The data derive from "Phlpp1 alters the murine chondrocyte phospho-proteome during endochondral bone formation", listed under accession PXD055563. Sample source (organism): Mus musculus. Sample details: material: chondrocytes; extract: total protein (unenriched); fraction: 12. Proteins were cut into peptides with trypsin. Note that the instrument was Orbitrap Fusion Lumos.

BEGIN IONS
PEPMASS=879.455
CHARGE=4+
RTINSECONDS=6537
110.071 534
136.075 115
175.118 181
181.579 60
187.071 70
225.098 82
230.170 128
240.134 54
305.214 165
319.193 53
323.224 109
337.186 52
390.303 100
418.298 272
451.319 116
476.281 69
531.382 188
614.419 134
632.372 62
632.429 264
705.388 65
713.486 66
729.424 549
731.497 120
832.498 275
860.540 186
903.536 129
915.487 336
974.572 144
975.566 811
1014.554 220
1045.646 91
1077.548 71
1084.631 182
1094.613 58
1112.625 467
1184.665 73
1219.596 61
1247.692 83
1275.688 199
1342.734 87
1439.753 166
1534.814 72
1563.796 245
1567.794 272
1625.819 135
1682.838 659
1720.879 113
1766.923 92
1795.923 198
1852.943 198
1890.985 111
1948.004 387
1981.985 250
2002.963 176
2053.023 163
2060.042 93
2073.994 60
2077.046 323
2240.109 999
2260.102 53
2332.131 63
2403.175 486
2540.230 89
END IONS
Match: (+304.21)-ILTVEDHYYEGGIGEAVSAAVVGEPGVTVTR with a sodium ion in place of a proton (+21.982 Da); the site is not settled
Match probability: 90%
Competing matches: -
Source protein: Transketolase (Tkt, P40142)
Observed mass: 3513.791 Da
Assigned peaks: immonium H 110.071; immonium Y 136.075; y1+ 175.118; internal EG 187.071; tag ion 305.214; a1+ 390.303; b1+ 418.298; y4+ 476.281; b2+ 531.382; b3-H2O+ 614.419; y6+ 632.372; b3+ 632.429; b4-H2O+ 713.486; y7+ 729.424; b4+ 731.497; b5+ 860.540; y9+ 915.487; b6+ 975.566; y10+ 1014.554; a7+ 1084.631; b7-H2O+ 1094.613; b7+ 1112.625; y12+ 1184.665; a8+ 1247.692; b8+ 1275.688; y14+ 1342.734; b10+ 1567.794; y18+ 1720.879; y20+ 1890.985; y21+ 1948.004; b15+ 2002.963; b16+ 2073.994; y22+ 2077.046; y23+ 2240.109; b18+ 2260.102; y24+ 2403.175; y25+ 2540.230